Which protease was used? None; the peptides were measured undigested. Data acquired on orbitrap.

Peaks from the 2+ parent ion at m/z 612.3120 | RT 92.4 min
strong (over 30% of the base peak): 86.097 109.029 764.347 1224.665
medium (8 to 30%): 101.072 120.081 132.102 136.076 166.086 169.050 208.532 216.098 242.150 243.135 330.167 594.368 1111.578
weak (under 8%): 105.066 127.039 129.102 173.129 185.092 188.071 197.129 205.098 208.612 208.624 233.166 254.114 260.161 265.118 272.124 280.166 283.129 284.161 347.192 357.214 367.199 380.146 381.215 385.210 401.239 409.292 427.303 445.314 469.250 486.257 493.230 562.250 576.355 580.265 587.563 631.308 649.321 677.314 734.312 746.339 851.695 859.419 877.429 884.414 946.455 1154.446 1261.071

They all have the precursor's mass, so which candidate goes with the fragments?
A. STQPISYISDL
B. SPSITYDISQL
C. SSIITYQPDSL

SPSITYDISQL, choice B. Counting the matched b and y ions gives 1 for A, 10 for B and 2 for C.

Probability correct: 99%
Marked peaks:
  86.10 immonium L/I
  101.07 immonium Q
  132.10 y1
  136.08 immonium Y
  185.09 b2
  242.15 y2-H2O
  243.14 y2-NH3
  254.11 b3-H2O
  260.16 y2
  272.12 b3
  330.17 y3-NH3
  347.19 y3
  357.21 a4
  367.20 b4-H2O
  380.15 int(TYD)
  385.21 b4
  486.26 b5
  493.23 int(ITYD)
  631.31 b6-H2O
  649.32 b6
  677.31 int(PSITYD)
  746.34 b7-H2O
  764.35 b7
  859.42 b8-H2O
  877.43 b8
  946.46 b9-H2O